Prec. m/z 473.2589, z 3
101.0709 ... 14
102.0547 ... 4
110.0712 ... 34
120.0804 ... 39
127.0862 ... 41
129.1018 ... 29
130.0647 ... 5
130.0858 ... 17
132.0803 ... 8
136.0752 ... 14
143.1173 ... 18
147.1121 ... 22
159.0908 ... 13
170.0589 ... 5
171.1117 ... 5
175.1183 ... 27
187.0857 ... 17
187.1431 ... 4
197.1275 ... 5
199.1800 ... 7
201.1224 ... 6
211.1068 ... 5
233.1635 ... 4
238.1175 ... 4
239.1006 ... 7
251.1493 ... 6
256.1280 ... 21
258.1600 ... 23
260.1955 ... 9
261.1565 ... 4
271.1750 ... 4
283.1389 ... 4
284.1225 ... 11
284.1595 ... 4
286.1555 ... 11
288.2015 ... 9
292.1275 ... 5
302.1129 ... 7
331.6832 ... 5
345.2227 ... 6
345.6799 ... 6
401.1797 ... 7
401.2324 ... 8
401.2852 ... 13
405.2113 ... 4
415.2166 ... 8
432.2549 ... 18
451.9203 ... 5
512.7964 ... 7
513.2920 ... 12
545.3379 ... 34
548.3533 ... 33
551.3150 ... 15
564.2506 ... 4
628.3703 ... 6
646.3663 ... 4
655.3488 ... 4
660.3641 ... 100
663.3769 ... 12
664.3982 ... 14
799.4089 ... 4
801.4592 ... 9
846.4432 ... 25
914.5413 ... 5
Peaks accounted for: 101.0709 imm. Q, 110.0712 imm. H, 129.1018 y(1)-H2O, 130.0858 y(1)-NH3, 136.0752 imm. Y, 147.1121 y(1), 260.1955 y(2), 401.2324 y(6)++, 451.9203 prec-CH4SO+++, 513.2920 y(8)-NH3++, 551.3150 y(4), 664.3982 y(5), 801.4592 y(6), 914.5413 y(7)
Suggested sequence: M(+15.99)DLQLHIYQLK (prob. 0.90)
Modified residues: oxidation on M1
Chemical formula: C64H104N16O18S
Theoretical neutral mass: 1416.7435 Da
Explained intensity: 25%
Bond coverage: 6 of 10
Taxon: Mus musculus
Residues the ladder does not order: M1-Q4, Y8-Q9

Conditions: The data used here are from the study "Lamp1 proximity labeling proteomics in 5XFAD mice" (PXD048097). Material from Mus musculus was analysed. Conditions of this sample: treatment: proximity labeling with Lamp1 bait. Protein cleavage by trypsin. How were the spectra acquired? On Q Exactive, using HCD.